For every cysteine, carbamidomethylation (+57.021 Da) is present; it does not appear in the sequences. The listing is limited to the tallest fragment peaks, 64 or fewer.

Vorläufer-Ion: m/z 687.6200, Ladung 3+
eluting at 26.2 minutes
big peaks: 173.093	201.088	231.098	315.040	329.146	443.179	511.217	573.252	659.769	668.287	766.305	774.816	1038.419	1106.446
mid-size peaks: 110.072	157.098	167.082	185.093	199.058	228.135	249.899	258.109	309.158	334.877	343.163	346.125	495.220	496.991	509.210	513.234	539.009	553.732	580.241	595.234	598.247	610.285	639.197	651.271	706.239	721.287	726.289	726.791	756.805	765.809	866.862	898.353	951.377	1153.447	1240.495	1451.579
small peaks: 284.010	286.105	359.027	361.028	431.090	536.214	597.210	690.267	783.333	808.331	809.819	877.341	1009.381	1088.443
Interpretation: AEQPSPPNSDSGQDAHPDPD - 99%
Modifications: none; Molecular formula: C83H121N25O37; Mass error: +1.3 ppm; Bond coverage: 14 of 19; Protein match: Spindlin interactor and repressor of chromatin-binding protein (SPINDOC, Q9BUA3); Measured neutral mass: 2059.838 Da
Peaks accounted for: 110.07 -> imm(H), 157.10 -> internal-PS-CO, 167.08 -> internal-PS-H2O, 173.09 -> a2, 185.09 -> internal-PS, 201.09 -> b2, 231.10 -> y2, 258.11 -> internal-EQ, 309.16 -> internal-PPN, 329.15 -> b3, 346.13 -> y3, 443.18 -> y4, 495.22 -> b5-H2O, 511.22 -> internal-PPNSD, 513.23 -> b5, 580.24 -> y5, 598.25 -> internal-PPNSDS, 610.29 -> b6, 651.27 -> y6, 726.29 -> y14²⁺, 765.81 -> y15-H2O²⁺, 766.31 -> y7, 774.82 -> y15²⁺, 809.82 -> y16-NH3²⁺, 866.86 -> y17²⁺, 877.34 -> y8-NH3, 951.38 -> y9, 1038.42 -> y10, 1153.45 -> y11, 1240.50 -> y12, 1451.58 -> y14

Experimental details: Origin (species): Homo sapiens. The method of fragmentation was HCD.